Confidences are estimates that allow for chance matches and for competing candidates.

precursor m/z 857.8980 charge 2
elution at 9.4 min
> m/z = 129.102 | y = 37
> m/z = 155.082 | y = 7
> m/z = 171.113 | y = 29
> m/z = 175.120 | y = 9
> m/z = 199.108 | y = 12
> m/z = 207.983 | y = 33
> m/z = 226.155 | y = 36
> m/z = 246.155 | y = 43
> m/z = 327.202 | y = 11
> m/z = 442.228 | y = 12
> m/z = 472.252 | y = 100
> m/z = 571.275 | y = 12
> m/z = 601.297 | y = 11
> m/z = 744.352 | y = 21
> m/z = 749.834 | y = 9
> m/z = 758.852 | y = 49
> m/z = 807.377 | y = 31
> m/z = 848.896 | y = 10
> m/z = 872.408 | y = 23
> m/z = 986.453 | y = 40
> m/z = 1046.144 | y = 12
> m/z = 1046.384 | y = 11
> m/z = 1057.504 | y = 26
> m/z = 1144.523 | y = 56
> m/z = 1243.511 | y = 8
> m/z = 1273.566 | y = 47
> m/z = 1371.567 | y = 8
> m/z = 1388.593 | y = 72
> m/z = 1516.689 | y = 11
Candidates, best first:
- TPKDESANQE(+14.02)EPEAR (prob. 80%)
- TPKDESANQEE(+14.02)PEAR (prob. 10%)
Organism: Homo sapiens
Measured neutral mass: 1713.781 Da
Peak labels (top candidate):
> m/z = 129.102 | y = 37 | label = n/a
> m/z = 155.082 | y = 7 | label = n/a
> m/z = 171.113 | y = 29 | label = a2
> m/z = 175.120 | y = 9 | label = y1
> m/z = 199.108 | y = 12 | label = b2
> m/z = 207.983 | y = 33 | label = n/a
> m/z = 226.155 | y = 36 | label = PK internal
> m/z = 246.155 | y = 43 | label = y2
> m/z = 327.202 | y = 11 | label = b3
> m/z = 442.228 | y = 12 | label = b4
> m/z = 472.252 | y = 100 | label = y4
> m/z = 571.275 | y = 12 | label = b5
> m/z = 601.297 | y = 11 | label = y5
> m/z = 744.352 | y = 21 | label = y6
> m/z = 749.834 | y = 9 | label = y13-H2O 2+
> m/z = 758.852 | y = 49 | label = y13 2+
> m/z = 807.377 | y = 31 | label = y14 2+
> m/z = 848.896 | y = 10 | label = precursor-H2O 2+
> m/z = 872.408 | y = 23 | label = y7
> m/z = 986.453 | y = 40 | label = y8
> m/z = 1046.144 | y = 12 | label = n/a
> m/z = 1046.384 | y = 11 | label = n/a
> m/z = 1057.504 | y = 26 | label = y9
> m/z = 1144.523 | y = 56 | label = y10
> m/z = 1243.511 | y = 8 | label = n/a
> m/z = 1273.566 | y = 47 | label = y11
> m/z = 1371.567 | y = 8 | label = y12-NH3
> m/z = 1388.593 | y = 72 | label = y12
> m/z = 1516.689 | y = 11 | label = y13

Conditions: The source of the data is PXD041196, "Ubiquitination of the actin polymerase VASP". The sample is from Homo sapiens. Sample details: strain: HEK293; material: immunoprecipitated Myc-VASP gel band; genotype: overexpression of Myc-tagged human VASP; treatment: MG-132; dose: 10 µM; time: 1 h; extract: Myc immunoprecipitation. Cleavage enzyme: trypsin. Tandem mass spectra were obtained on Q Exactive HF by means of HCD fragmentation.